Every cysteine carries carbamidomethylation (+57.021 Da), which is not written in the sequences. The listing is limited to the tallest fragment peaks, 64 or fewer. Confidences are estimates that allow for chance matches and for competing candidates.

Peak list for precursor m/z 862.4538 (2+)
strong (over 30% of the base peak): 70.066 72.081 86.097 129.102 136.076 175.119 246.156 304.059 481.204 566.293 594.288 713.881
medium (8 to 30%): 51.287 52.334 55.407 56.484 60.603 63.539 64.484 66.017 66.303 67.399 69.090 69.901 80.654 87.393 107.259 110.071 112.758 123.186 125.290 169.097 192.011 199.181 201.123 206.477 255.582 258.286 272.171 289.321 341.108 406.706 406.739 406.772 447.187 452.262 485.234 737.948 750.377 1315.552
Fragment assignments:
175.119	y1+ +R
246.156	y2+ +A
481.204	b4+
594.288	b5+ +I
750.377	b7+ +GV
201.123	a2+
566.293	a5+
72.081	immonium V
86.097	immonium L/I
110.071	immonium H
Best candidate: IDDHIGVAIAGLTSDAR
Certainty: 90%
Modified residues: none
Calculated mass: 1722.8901 Da
Precursor error: +1.7 ppm
Intensity explained: 39%
Cleavages seen: 5 of 16
Organism: Cryptococcus neoformans
Measured neutral mass: 1722.893 Da
Residues whose order the peaks leave open: I1-H4, G6-V7, A8-D15

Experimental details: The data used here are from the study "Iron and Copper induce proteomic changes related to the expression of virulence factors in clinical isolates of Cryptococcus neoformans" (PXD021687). The biological source of the sample is Cryptococcus neoformans VNI. Experimental condition: strain: clinical isolate 2807 (VNI); material: cytoplasmic protein extract of yeast cells; medium: minimal medium. enzyme=trypsin. Data were collected on Q Exactive HF.